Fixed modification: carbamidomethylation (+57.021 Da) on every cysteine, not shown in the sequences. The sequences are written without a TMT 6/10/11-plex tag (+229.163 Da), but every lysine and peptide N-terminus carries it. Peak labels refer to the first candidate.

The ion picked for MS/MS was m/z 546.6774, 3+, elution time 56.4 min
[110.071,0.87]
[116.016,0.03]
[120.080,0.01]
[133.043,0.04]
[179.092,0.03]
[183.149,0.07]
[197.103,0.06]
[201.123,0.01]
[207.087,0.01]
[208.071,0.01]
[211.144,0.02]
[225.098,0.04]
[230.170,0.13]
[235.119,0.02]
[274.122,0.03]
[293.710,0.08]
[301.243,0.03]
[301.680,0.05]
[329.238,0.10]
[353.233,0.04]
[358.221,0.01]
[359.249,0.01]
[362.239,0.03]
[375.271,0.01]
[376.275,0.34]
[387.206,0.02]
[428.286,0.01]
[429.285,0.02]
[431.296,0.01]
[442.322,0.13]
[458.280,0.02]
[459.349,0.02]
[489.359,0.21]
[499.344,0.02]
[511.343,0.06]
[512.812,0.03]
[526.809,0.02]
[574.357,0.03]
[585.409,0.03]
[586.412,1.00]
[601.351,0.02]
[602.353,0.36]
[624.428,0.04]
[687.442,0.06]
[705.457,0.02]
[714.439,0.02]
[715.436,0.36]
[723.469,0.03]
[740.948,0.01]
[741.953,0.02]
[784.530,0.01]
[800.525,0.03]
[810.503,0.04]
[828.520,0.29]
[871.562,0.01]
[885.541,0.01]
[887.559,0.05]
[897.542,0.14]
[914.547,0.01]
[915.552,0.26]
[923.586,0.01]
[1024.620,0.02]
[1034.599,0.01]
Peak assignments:
376.275,y(1)
489.359,y(2)
586.412,y(3)
293.710,y(3) 2+
723.469,y(4)
362.239,y(4) 2+
810.503,y(5)
923.586,y(6)
329.238,b(1)
442.322,b(2)
602.353,b(3)
715.436,b(4)
828.520,b(5)
915.552,b(6)
526.809,b(7) 2+
359.249,y(1)-NH3
705.457,y(4)-H2O
897.542,b(6)-H2O
1034.599,b(7)-H2O
301.243,a(1)
574.357,a(3)
687.442,a(4)
800.525,a(5)
887.559,a(6)
183.149,int PI-CO
197.103,int SH-CO
201.123,int LS
207.087,int SH-H2O
211.144,int PI
225.098,int SH
235.119,int HP
274.122,int IC
387.206,int ICI
110.071,Imm-H
133.043,Imm-C(cam)
230.170,intact tag
Assignment: VICILSHPIK
Certainty: confident
Chemical formula: C70[13C]8H134N16[15N]2O17S | Intensity explained: 89% | Bond coverage: 9 of 9 | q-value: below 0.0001 | From protein: Rab GDP dissociation inhibitor beta (Gdi2, Q61598) | Species: Mus musculus | Measured neutral mass: 1637.010 Da

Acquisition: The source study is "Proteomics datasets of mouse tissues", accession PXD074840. Organism of origin: Mus musculus. Conditions of this sample: strain: C57BL/6N; sex: male and female mixed in TMT set. Digestion enzyme: trypsin. Acquired on Orbitrap Exploris 240 with HCD.